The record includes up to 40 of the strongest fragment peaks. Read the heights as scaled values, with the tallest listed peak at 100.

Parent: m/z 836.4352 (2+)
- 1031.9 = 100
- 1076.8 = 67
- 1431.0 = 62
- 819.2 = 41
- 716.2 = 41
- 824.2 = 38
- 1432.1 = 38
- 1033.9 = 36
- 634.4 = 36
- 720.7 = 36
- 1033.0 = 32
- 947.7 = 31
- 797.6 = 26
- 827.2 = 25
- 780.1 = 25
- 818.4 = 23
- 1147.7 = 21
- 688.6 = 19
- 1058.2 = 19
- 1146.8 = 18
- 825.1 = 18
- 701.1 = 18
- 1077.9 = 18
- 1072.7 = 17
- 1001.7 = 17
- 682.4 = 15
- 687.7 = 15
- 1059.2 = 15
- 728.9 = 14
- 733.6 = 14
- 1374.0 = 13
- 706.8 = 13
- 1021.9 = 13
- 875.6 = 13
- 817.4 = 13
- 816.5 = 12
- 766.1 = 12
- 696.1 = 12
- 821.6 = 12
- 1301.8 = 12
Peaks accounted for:
634.4 y5+
733.6 y6+ +V
947.7 y8+ +IT
1076.8 y9+ +E
1374.0 y12+ +PTV
687.7 y12++
1431.0 y13+ +G
716.2 y13++
780.1 y14++ +Q
816.5 y7-H2O+
821.6 b8-NH3+
1077.9 y9+ iso1
1432.1 y13+ iso1
Hits: {"IQGPTVEITVWDADK": 0.99}
Molecular formula: C75H118N18O25
Monoisotopic mass: 1670.8516 Da
Error: +2.6 ppm
Bonds covered: 7 of 14
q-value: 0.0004
From protein: C2 domain-containing protein (SELMODRAFT_123924, D8SSQ2)
Location: 92-106
Taxon: Selaginella moellendorffii
Observed mass: 1670.856 Da
Order not fixed by the main ion series: P4-V6, I8-T9, W11-K15

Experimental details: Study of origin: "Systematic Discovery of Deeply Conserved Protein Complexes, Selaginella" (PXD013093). The sample derives from Selaginella moellendorffii. Conditions of this sample: run type: fraction series; material: green tissue; extract: native protein extract, size exclusion chromatography; fraction: SEC fraction 30. The proteins were cleaved with trypsin. For these measurements the instrument was Orbitrap Fusion Lumos. Fragment tolerance: 0.5 m/z.